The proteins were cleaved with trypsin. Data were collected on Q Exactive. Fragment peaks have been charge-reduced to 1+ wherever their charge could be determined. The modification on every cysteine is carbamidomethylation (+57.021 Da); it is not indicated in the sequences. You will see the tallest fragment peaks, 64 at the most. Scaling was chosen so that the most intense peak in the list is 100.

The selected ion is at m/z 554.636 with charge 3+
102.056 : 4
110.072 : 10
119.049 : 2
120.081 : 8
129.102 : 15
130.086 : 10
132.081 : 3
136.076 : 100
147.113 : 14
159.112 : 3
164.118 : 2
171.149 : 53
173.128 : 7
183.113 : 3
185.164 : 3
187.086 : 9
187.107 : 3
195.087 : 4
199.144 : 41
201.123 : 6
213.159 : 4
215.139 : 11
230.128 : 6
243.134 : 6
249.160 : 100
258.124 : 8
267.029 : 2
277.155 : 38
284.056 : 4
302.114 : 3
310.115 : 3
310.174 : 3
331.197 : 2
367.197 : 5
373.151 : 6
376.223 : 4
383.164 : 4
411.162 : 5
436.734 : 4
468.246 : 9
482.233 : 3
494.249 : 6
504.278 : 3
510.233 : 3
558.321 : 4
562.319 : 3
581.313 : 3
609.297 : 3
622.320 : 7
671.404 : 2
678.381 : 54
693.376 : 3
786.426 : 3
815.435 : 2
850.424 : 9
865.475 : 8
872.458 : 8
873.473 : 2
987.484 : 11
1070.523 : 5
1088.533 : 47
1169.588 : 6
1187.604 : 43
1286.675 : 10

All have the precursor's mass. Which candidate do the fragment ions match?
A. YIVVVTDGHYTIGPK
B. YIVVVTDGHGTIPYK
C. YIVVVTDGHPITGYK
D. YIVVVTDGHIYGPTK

YIVVVTDGHPITGYK, choice C.

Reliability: 99%
Fragment assignments: 249.160 (a2), 136.076 (immonium Y), 678.381 (y6), 171.149 (int. VV-CO), 1088.533 (y10), 1187.604 (y11), 199.144 (int. VV), 277.155 (b2), 129.102 (y1-H2O), 147.113 (y1), 987.484 (y9), 215.139 (int. IT), 1286.675 (y12), 130.086 (y1-NH3), 110.072 (immonium H), 468.246 (y4), 872.458 (y8), 173.128 (int. VT-CO), 494.249 (y9^2), 1169.588 (y11-H2O), 201.123 (int. VT), 411.162 (int. TDGH), 367.197 (y3), 1070.523 (y10-H2O), 213.159 (int. IV), 195.087 (int. GH), 376.223 (b3), 436.734 (y8^2), 693.376 (y13^2), 185.164 (int. IV-CO), 310.115 (int. DGH), 310.174 (y2), 183.113 (int. VT-H2O), 815.435 (y7)